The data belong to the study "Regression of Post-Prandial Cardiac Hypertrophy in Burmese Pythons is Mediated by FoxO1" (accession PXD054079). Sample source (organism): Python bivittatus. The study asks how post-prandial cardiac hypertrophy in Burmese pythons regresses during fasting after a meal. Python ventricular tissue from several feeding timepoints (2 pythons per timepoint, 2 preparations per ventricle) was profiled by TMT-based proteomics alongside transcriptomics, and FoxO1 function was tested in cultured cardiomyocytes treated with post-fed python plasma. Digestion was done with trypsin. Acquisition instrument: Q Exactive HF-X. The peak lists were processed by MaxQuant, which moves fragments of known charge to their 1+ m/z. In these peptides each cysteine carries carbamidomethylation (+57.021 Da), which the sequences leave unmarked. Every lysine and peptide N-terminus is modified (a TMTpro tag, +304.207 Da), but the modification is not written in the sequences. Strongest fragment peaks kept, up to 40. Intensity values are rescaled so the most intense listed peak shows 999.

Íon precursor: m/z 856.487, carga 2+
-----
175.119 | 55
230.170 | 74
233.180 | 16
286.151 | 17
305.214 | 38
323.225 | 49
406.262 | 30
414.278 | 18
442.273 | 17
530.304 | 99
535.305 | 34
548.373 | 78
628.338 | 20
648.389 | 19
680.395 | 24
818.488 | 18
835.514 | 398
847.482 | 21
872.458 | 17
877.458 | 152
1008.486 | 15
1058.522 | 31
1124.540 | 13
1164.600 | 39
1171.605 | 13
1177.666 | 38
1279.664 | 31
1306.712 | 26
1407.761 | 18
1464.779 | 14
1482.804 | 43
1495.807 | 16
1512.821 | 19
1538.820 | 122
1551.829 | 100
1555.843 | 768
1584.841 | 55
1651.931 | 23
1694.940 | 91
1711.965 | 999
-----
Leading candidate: TELNDMRPK
Est. probability: 99%
Not ruled out: n/a
Matched intensity: 52% | Bonds covered: 5 of 8 | From protein: Dystrophin-like (LOC103062955, A0A9F5MVI1) | Residues whose order the peaks leave open: N4-D5, M6-R7, P8-K9
Matched peaks:
-----
175.119 | 55 ?
230.170 | 74 ?
233.180 | 16 ?
286.151 | 17 ?
305.214 | 38 tag ion
323.225 | 49 ?
406.262 | 30 b1
414.278 | 18 ?
442.273 | 17 ?
530.304 | 99 ?
535.305 | 34 b2
548.373 | 78 y2
628.338 | 20 ?
648.389 | 19 b3
680.395 | 24 ?
818.488 | 18 y4-NH3
835.514 | 398 y4
847.482 | 21 p-H2O^2+
872.458 | 17 ?
877.458 | 152 b5
1008.486 | 15 ?
1058.522 | 31 ?
1124.540 | 13 ?
1164.600 | 39 b7
1171.605 | 13 ?
1177.666 | 38 y7
1279.664 | 31 ?
1306.712 | 26 y8
1407.761 | 18 ?
1464.779 | 14 ?
1482.804 | 43 ?
1495.807 | 16 ?
1512.821 | 19 ?
1538.820 | 122 ?
1551.829 | 100 ?
1555.843 | 768 ?
1584.841 | 55 ?
1651.931 | 23 ?
1694.940 | 91 ?
1711.965 | 999 p
-----